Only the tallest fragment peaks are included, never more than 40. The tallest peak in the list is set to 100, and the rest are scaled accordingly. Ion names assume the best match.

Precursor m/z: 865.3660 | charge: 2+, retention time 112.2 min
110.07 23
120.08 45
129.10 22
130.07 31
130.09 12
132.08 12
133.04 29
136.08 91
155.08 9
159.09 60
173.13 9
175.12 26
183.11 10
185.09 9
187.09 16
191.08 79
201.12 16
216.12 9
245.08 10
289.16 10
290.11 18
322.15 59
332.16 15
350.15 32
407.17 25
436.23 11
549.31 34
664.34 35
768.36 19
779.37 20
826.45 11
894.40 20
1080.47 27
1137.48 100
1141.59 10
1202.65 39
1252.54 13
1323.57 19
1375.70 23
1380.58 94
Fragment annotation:
120.08	imm. F
136.08	imm. Y
159.09	imm. W
175.12	y1
245.08	internal ED
289.16	y2
322.15	a2
350.15	b2
407.17	b3
436.23	y3
549.31	y4
664.34	y5
779.37	y6
894.40	y7
1080.47	y9
1137.48	y10
1323.57	y11
1380.58	y12
Call: YWGWGGEDDDIFNR 99%
Elemental formula: C79H100N20O25 | Calculated monoisotopic mass: 1728.7168 Da | Precursor mass error: +0.3 ppm | Matched intensity: 62% | Residues whose order the peaks leave open: Y1-W2, G6-E7

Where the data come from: Sample: Homo sapiens. Conditions of this sample: material: urine; method: Orbitrap Exploris 480, FAIMS 3 compensation voltages, 180 min gradient. Digestion enzyme: trypsin. The method of fragmentation was HCD.